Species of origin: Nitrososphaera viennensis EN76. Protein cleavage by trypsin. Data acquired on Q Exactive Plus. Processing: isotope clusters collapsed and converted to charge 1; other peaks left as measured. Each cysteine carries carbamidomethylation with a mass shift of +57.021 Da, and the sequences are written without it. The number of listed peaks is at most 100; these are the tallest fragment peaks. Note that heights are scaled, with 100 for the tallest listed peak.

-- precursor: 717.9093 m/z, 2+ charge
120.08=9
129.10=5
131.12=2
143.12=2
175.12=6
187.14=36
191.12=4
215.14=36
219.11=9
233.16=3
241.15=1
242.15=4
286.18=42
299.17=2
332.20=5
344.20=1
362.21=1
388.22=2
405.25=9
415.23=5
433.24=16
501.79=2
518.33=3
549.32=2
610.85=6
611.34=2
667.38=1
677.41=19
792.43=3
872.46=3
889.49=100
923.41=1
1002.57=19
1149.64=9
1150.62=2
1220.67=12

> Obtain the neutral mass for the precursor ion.
Evaluating 2 × (m/z − 1.00728) gives 1433.804 Da.

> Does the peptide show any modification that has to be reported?
Negative.

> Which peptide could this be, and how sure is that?
TLAFLPDKFVQR (prob. 99%)

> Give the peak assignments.
imm F 120.08
y1 175.12
a2 187.14
internal AF-CO 191.12
b2 215.14
internal AF 219.11
b3 286.18
internal LAF 332.20
a4 405.25
b4-H2O 415.23
b4 433.24
y8(2+) 501.79
y4 549.32
y10(2+) 610.85
y11(2+) 667.38
y5 677.41
y6 792.43
y7-NH3 872.46
y7 889.49
y8 1002.57
y9 1149.64
y10 1220.67

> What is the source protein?
Putative Transcriptional regulator (NVIE_014200, A0A060HK38), residues 100 to 111.

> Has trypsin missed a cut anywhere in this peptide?
1 skipped, after K8.